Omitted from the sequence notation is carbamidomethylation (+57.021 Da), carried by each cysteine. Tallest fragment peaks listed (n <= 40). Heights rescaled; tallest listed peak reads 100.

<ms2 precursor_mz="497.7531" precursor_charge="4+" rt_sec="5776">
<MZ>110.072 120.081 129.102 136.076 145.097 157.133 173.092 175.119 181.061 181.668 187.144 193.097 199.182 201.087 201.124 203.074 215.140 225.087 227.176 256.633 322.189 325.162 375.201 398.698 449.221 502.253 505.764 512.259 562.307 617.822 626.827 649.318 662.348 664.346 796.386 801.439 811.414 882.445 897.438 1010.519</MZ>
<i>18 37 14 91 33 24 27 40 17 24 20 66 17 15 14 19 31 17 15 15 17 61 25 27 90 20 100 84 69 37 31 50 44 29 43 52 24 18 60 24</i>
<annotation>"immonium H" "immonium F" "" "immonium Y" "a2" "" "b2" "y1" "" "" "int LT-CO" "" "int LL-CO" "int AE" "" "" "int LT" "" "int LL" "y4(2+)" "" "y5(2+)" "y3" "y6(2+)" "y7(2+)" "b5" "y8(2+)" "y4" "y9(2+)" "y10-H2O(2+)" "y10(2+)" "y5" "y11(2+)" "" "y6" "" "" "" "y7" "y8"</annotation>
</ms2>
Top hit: TALTDYAELLTFHHAER, probability 99%
Formula: C89H134N24O28; Calculated mass: 1986.9799 Da; Mass error: +1.7 ppm; Bonds covered: 12 of 16; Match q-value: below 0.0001; Species: Mycobacterium tuberculosis; Observed mass: 1986.983 Da

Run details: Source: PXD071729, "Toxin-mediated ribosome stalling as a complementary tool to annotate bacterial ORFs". The sample comes from Mycobacterium tuberculosis H37Rv. Proteins were proteolysed with trypsin. Run on Orbitrap Eclipse.